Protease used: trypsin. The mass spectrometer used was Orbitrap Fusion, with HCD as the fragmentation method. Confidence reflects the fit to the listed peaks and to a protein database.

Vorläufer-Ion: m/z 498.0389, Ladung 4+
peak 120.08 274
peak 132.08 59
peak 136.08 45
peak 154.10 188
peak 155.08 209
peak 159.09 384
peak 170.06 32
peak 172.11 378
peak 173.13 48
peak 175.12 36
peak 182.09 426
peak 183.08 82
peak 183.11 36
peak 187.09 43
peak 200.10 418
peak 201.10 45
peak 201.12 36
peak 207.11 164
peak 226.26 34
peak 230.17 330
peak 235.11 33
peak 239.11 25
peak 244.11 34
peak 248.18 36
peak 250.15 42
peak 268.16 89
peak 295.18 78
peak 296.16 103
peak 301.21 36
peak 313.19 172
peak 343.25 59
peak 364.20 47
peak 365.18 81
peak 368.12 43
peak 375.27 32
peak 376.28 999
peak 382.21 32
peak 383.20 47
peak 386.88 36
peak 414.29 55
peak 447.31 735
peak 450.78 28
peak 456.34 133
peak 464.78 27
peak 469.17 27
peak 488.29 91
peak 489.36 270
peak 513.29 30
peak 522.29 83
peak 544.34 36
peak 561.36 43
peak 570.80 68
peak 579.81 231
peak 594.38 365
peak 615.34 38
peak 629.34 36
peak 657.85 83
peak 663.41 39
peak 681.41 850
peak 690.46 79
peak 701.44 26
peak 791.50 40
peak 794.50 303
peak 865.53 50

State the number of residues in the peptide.
13 residues.

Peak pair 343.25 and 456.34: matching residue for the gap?
The gap comes to 113.09. The residue that fits is leucine or isoleucine (L/I), residue mass 113.08.

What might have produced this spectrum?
{"(tmt)-LLPHTHDDVGWLK(tmt)": 0.99}

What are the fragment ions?
159.09,immonium W
230.17,whole tag
343.25,b1
368.12,internal-HDD
376.28,y1
386.88,b8^3
456.34,b2
464.78,b6^2
469.17,internal-THDD
489.36,y2
513.29,b7-H2O^2
522.29,b7^2
570.80,b8-H2O^2
579.81,b8^2
629.34,b9^2
657.85,b10^2
690.46,b4
791.50,b5